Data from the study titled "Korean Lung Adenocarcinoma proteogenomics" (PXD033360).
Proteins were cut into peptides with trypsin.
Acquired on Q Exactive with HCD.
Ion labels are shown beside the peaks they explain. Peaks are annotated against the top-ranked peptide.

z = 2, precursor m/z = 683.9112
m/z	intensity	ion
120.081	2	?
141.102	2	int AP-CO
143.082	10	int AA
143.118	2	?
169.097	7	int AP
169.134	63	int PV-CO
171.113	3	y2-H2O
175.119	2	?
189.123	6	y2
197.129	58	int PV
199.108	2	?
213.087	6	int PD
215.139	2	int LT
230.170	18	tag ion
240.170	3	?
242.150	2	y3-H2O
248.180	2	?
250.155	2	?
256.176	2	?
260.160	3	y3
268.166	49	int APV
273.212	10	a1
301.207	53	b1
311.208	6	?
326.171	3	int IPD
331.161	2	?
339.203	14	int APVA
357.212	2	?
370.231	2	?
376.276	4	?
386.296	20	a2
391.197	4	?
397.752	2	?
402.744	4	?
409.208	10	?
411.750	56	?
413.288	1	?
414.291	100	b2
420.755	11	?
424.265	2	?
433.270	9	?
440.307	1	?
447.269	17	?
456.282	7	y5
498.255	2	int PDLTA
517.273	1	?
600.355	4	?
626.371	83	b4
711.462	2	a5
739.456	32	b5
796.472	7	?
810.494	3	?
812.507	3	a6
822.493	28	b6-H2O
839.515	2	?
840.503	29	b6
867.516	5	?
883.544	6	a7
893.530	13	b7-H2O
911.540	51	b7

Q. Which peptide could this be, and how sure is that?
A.
1. [+229.1629]-AIPDLTAPVAAV	very high, 99%

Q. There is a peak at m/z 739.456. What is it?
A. m/z 739.456 is assigned as b5, that is, the first 5 residues (AIPDL), charge 1+.

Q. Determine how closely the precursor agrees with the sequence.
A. Calculation gives m/z 683.9108, hence an error of +0.6 ppm.

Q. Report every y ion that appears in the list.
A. y2, y3 and y5.